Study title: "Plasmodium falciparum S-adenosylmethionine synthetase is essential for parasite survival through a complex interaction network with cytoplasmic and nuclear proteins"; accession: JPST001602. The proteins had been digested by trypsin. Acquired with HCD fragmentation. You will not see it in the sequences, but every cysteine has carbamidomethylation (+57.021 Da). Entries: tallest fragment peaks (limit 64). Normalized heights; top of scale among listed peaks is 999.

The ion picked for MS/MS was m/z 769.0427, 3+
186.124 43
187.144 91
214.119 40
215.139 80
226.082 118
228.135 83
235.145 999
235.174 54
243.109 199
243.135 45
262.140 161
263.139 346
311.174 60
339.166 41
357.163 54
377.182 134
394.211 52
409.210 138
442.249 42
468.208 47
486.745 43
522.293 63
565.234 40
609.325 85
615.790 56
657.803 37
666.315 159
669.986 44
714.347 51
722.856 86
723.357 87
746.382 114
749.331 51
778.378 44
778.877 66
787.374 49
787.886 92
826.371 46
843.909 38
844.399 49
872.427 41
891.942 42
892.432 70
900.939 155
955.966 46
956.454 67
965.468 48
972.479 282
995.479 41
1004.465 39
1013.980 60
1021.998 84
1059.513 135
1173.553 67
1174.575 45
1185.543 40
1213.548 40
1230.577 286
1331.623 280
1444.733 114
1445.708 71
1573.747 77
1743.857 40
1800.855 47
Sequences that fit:
  YVNQGGLELTGNSPEHSLFDK: near certain
Modifications: none
Precursor error: +1.7 ppm
Backbone bonds with an ion: 17 of 20
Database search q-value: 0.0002
Observed mass: 2304.106 Da
Fragment ions:
186.124 43 int. VN-28
187.144 91 int. LT-28
214.119 40 int. VN
215.139 80 int. LT
226.082 118 ?
228.135 83 int. GGL
235.145 999 a2
235.174 54 ?
243.109 199 int. NQ
243.135 45 int. LE
262.140 161 y2
263.139 346 b2
311.174 60 ?
339.166 41 ?
357.163 54 ?
377.182 134 b3
394.211 52 ?
409.210 138 y3
442.249 42 ?
468.208 47 ?
486.745 43 y8(2+)
522.293 63 y4
565.234 40 ?
609.325 85 y5
615.790 56 y11(2+)
657.803 37 y12-17(2+)
666.315 159 y12(2+)
669.986 44 ?
714.347 51 b7-18
722.856 86 y13(2+)
723.357 87 y13(2+) iso1
746.382 114 y6
749.331 51 ?
778.378 44 y14-18(2+)
778.877 66 y14-17(2+)
787.374 49 y14(2+)
787.886 92 ?
826.371 46 ?
843.909 38 y15(2+)
844.399 49 ?
872.427 41 y16(2+)
891.942 42 y17-18(2+)
892.432 70 ?
900.939 155 y17(2+)
955.966 46 y18-18(2+)
956.454 67 y18-17(2+)
965.468 48 ?
972.479 282 y8
995.479 41 ?
1004.465 39 ?
1013.980 60 b19-17(2+)
1021.998 84 y19(2+)
1059.513 135 y9
1173.553 67 y10
1174.575 45 ?
1185.543 40 ?
1213.548 40 y11-17
1230.577 286 y11
1331.623 280 y12
1444.733 114 ?
1445.708 71 ?
1573.747 77 y14
1743.857 40 y16
1800.855 47 y17